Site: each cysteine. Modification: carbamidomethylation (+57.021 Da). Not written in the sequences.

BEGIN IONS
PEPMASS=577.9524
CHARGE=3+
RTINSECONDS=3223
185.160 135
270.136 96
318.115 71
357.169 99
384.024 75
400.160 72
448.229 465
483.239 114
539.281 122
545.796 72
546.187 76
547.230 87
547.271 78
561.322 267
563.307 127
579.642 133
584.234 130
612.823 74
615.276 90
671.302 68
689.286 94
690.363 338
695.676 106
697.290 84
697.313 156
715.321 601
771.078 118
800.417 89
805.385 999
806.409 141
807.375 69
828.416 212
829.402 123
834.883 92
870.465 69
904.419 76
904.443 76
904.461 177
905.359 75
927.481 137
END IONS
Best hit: ITQEDGALVDEILCR - 90%
PTMs: only the fixed ones | Chemical formula: C72H122N20O27S | Bond coverage: 6 of 14 | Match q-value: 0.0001 | Observed mass: 1730.835 Da
Fragment annotation:
- 805.385: y6
- 715.321: b7
- 448.229: y3
- 690.363: y5
- 561.322: y4
- 828.416: b8
- 904.461: y7
- 697.313: b7-H2O
- 927.481: b9
- 800.417: a8

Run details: The analysed material came from Candidatus Lokiarchaeum ossiferum. Mild formaldehyde crosslinking, detergent lysis, anti-Lokiactin or IgG magnetic-bead IP; on-bead LysC/trypsin digestion, C18 StageTips; nanoLC (Aurora C18, 60 min gradient) on timsTOF HT in DDA-PASEF mode; FragPipe label-free quantification. Sample details: material: formaldehyde-crosslinked cell lysate; treatment: anti-Lokiactin antibody pull-down; extract: immunoprecipitation, on-bead digest. Enzyme: trypsin. Note that the instrument was timsTOF HT.